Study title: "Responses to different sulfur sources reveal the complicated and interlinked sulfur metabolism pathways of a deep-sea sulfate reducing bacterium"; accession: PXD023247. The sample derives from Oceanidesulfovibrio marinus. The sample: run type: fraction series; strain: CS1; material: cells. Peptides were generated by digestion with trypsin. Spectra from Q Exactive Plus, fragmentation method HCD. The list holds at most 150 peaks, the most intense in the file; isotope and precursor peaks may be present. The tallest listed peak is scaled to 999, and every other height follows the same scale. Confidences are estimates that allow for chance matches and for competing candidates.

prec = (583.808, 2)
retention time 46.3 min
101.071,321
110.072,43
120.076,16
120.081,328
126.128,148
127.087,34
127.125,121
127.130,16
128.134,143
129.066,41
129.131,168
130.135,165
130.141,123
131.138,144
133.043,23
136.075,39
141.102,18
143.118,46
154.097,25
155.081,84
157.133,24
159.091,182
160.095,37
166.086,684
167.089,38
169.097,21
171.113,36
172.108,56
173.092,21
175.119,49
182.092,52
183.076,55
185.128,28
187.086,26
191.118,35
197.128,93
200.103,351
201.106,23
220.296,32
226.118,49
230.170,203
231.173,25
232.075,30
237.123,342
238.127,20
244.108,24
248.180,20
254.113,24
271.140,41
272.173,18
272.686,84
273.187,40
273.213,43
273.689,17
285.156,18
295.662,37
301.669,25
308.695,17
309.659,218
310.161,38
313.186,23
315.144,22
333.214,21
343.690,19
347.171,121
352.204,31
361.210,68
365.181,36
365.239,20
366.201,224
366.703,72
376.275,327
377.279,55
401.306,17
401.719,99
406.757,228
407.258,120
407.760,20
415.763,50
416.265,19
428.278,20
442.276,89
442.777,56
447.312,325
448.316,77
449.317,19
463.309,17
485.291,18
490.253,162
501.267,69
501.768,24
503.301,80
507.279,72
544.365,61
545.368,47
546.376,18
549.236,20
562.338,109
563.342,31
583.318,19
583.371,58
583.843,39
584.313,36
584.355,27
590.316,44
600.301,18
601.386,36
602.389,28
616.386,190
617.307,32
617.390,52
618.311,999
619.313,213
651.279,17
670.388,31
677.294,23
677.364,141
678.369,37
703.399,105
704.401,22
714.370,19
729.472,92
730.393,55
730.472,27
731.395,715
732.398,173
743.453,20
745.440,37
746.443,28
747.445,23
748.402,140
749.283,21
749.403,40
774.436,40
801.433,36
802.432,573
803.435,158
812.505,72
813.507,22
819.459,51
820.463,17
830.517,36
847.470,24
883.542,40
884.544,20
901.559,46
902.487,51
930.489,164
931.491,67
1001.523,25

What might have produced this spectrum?
1. (tmt)-MEQLAQAF	confident

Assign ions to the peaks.
imm Q at 101.071, imm F at 120.081, reporter ion at 126.128, reporter ion at 127.125, reporter ion at 127.130, reporter ion at 128.134, reporter ion at 129.131, reporter ion at 130.135, reporter ion at 130.141, reporter ion at 131.138, int. LA-CO at 157.133, y1 at 166.086, y1 13C at 167.089, int. AQ-CO at 172.108, int. LA at 185.128, int. AQ at 200.103, int. AQ 13C at 201.106, intact tag at 230.170, intact tag 13C at 231.173, y2 at 237.123, y2 13C at 238.127, int. AQA at 271.140, int. QLA at 313.186, a1 at 333.214, y3-H2O at 347.171, b1 at 361.210, y3 at 365.181, b2 at 490.253, a3 at 590.316, b3-H2O at 600.301, b3 at 618.311, b3 13C at 619.313, y6 at 677.364, y6 13C at 678.369, a4 at 703.399, a4 13C at 704.401, b4-NH3 at 714.370, b4 at 731.395, b4 13C at 732.398, a5 at 774.436, b5 at 802.432, b5 13C at 803.435, b6 at 930.489, b6 13C at 931.491, b7 at 1001.523

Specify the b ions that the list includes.
b1, b2, b3, b4, b5, b6 and b7.

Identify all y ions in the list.
y1, y2, y3 and y6.

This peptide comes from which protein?
UDP-N-acetylmuramoyl-tripeptide--D-alanyl-D-alanine ligase (murF, A0ABX6NGI0), residues 465 to 472.

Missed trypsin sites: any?
Count: 0.